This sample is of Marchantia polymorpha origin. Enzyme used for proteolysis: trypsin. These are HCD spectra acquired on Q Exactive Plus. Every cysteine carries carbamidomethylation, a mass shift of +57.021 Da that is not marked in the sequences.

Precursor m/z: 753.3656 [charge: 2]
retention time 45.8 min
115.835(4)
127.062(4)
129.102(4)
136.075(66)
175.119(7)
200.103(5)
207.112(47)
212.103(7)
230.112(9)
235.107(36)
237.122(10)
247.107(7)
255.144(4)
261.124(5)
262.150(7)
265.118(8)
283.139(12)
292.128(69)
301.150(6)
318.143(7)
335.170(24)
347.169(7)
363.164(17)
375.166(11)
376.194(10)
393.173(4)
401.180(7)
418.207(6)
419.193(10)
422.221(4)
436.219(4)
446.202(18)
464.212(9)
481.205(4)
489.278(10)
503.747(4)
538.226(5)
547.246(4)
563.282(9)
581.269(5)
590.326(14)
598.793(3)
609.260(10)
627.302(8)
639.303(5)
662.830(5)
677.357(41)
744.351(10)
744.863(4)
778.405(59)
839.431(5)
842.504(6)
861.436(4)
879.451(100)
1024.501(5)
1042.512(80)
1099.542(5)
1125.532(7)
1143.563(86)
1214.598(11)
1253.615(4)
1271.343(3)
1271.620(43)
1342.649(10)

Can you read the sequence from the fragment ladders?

The precursor sits at m/z 753.3656 with charge 2+, so the neutral mass is 1504.717 Da.

Series: y; read from: C-terminus; start: water plus a proton (19.018):
y1 175.119: +156.101 = R
y2 262.150: +87.031 = S
y3 376.194: +114.044 = N
y4 489.278: +113.084 = L/I
y5 590.326: +101.048 = T
y6 677.357: +87.031 = S
y7 778.405: +101.048 = T
y8 879.451: +101.046 = T
y9 1042.512: +163.061 = Y
y10 1143.563: +101.051 = T
y11 1214.598: +71.035 = A
y12 1271.620: +57.022 = G
y13 1342.649: +71.029 = A
Intact peptide (MH+) less the final y ion: 163.07 = Y

Take a proton (1.007) as the start and read the b series from the N-terminus:
b2 235.107: +234.100 = a gap consistent with A + Y, or F + S, or H + P
b3 292.128: +57.021 = G
b4 363.164: +71.036 = A
b5 464.212: +101.048 = T

YAGATYTTSTLNSR, calculated mass 1504.716 Da, is the peptide that was matched. The ladders do not distinguish L from I.

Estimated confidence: 0.99
Ion assignments: 136.08 is imm Y, 175.12 is y1, 200.10 is int AGA, 207.11 is a2, 212.10 is int GAT-H2O, 230.11 is int GAT, 235.11 is b2, 237.12 is int TY-CO, 247.11 is int TY-H2O, 262.15 is y2, 265.12 is int TY, 292.13 is b3, 301.15 is int AGAT, 335.17 is a4, 363.16 is b4, 376.19 is y3, 393.17 is int GATY, 436.22 is a5, 446.20 is b5-H2O, 464.21 is b5, 489.28 is y4, 563.28 is y10-H2O^2+, 590.33 is y5, 598.79 is y11-H2O^2+, 609.26 is b6-H2O, 662.83 is y13-H2O^2+, 677.36 is y6, 778.41 is y7, 861.44 is y8-H2O, 879.45 is y8, 1024.50 is y9-H2O, 1042.51 is y9, 1143.56 is y10, 1214.60 is y11, 1253.62 is y12-H2O, 1271.62 is y12, 1342.65 is y13